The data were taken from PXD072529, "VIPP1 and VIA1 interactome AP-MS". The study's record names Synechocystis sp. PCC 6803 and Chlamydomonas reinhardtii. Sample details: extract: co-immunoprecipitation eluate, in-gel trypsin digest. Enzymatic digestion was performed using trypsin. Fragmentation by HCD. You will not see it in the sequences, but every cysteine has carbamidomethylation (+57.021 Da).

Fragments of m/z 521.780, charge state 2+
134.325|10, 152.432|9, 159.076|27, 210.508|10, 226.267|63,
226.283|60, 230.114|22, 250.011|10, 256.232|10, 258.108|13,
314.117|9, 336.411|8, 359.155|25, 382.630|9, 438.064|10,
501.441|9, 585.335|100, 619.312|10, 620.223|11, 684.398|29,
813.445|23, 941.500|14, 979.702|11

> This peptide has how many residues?
A total of 10 residues.

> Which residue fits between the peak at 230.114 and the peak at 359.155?
The interval measures 129.041 and matches glutamate (E), residue mass 129.043.

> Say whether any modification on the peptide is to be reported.
The answer is no.

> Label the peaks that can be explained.
159.076 [b_2] | 230.114 [b_3] | 258.108 [int(GAE)] | 359.155 [b_4] | 585.335 [y_5] | 684.398 [y_6] | 813.445 [y_7] | 941.500 [y_9]

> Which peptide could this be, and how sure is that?
#1 TGAEVPALER [0.99]

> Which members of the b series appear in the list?
b2, b3 and b4.

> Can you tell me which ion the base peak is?
It is y_5 at m/z 585.335: the last 5 residues (PALER), charge 1+.